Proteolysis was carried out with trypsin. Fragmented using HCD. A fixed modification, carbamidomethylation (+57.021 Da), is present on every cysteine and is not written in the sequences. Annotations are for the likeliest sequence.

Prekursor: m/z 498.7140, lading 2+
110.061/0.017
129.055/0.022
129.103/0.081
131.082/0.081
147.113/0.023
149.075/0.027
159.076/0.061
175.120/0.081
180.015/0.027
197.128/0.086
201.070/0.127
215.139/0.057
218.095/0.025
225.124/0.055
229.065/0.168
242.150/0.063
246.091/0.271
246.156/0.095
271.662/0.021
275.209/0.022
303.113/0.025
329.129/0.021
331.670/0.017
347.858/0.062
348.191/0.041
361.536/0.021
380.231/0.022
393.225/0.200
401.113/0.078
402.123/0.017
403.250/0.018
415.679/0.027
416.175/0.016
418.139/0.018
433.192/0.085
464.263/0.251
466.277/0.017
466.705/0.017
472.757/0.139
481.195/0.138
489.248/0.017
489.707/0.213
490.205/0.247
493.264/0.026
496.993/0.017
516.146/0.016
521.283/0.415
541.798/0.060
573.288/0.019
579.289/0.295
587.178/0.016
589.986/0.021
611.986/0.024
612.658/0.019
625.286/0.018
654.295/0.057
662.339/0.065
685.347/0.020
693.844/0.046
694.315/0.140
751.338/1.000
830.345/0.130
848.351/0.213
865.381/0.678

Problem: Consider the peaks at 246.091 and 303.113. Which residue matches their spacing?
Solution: Subtraction gives 57.022, which matches the residue mass of glycine (G) (57.021).

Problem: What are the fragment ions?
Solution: y7 751.338, y8 865.381, y5 579.289, b2 246.091, y4 464.263, parent-NH3++ 490.205, parent-H2O++ 489.707, y8-NH3 848.351, y3 393.225, b2-NH3 229.065, y6 694.315, y2 246.156, y8++ 433.192, y1 175.120, b4-NH3 401.113, a2 218.095, b3 303.113, b4 418.139, NGDD internal 402.123, b6-NH3 587.178

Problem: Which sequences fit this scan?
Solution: MNGDDAFAR (0.99)

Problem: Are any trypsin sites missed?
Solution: Count: 0.

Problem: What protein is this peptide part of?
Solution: Protein SSX2 (SSX2, Q16385), residues 1 to 9; number of other genes with the same peptide: 3.

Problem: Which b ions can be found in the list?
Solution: b2, b3 and b4.